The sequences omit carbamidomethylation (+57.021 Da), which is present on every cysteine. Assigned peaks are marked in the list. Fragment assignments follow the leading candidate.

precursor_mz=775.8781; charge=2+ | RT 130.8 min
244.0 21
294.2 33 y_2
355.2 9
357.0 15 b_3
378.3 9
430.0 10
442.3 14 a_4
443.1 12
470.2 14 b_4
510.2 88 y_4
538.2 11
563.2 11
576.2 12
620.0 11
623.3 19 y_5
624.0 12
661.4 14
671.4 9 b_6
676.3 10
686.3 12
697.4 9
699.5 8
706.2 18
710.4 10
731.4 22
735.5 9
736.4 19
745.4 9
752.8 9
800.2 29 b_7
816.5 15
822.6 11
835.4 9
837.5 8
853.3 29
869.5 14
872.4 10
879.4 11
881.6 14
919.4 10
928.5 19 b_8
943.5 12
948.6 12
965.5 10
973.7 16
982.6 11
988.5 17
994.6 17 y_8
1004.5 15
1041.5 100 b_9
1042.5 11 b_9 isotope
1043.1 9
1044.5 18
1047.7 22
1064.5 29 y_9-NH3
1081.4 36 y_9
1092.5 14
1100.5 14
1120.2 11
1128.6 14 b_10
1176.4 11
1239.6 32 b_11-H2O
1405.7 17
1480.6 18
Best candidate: (+42.01)-ADQLSNEQISEFK
Confidence: secure, 99%
Modified residues: acetylation on the N-terminus
Chemical formula: C66H103N17O26
Monoisotopic mass: 1549.7260 Da
Error: +10.1 ppm
Intensity explained: 43%
Backbone bonds with an ion: 9 of 12
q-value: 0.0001
Protein: Calmodulin (CGC20_8040, B1PSN3)
Residues: 2-14
Taxon: Leishmania donovani
Precursor neutral mass: 1549.742 Da

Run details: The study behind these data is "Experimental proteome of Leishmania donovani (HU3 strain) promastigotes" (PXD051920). The sample is from Leishmania donovani. Recorded for this sample: strain: HU3; material: promastigote cells; time: mid-logarithmic growth phase; medium: RPMI with 10% fetal bovine serum and hemin. The peptides come from proteins digested with trypsin. Source instrument: LTQ Orbitrap Velos. Fragment masses are of low resolution, good to about 0.5 m/z.